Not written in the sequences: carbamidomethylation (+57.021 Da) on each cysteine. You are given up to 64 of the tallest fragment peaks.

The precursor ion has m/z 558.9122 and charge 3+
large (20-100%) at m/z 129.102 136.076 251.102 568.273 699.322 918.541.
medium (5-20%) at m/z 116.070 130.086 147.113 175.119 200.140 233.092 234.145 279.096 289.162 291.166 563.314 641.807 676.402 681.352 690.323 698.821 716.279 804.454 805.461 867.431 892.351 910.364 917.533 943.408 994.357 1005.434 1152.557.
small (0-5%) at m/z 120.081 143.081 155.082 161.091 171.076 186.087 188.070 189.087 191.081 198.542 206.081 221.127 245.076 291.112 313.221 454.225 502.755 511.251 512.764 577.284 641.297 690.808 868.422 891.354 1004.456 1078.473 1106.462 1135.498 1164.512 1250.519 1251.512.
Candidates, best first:
  DYDEERGEIGGYGSK (prob. 99%)
Modified residues: none
Monoisotopic mass: 1673.7169 Da
Bond coverage: 11 of 14
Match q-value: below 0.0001
Protein: Histone-binding protein RBBP4-like N-terminal domain-containing protein (SMACR_06531, A0A8S8ZW92)
Residues: 106-120
Neutral mass: 1673.715 Da
Fragment annotation:
147.113 → y(1)
234.145 → y(2)
291.166 → y(3)
454.225 → y(4)
511.251 → y(5)
568.273 → y(6)
681.352 → y(7)
867.431 → y(9)
1152.557 → y(11)
641.297 → y(12) 2+
698.821 → y(13) 2+
279.096 → b(2)
994.357 → b(8)
129.102 → y(1)-H2O
130.086 → y(1)-NH3
251.102 → a(2)
245.076 → internal DE
136.076 → Y immonium
Further peaks fit a co-eluting peptide: AKLQLSTLSR, charge 2, m/z 558.84; its peaks: y(1) 175.119, b(2) 200.140, b(3) 313.221, y(5) 563.314, y(6) 676.402, y(7) 804.454

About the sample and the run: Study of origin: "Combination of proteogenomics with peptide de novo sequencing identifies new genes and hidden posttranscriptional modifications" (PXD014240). The sample was obtained from Sordaria macrospora. Conditions of this sample: strain: R19027 (wild type); genotype: wild type; genome: PRJNA391581; material: mycelium; time: 7 days; medium: BMM liquid medium; method: trypsin digestion, pH 8. enzyme=trypsin.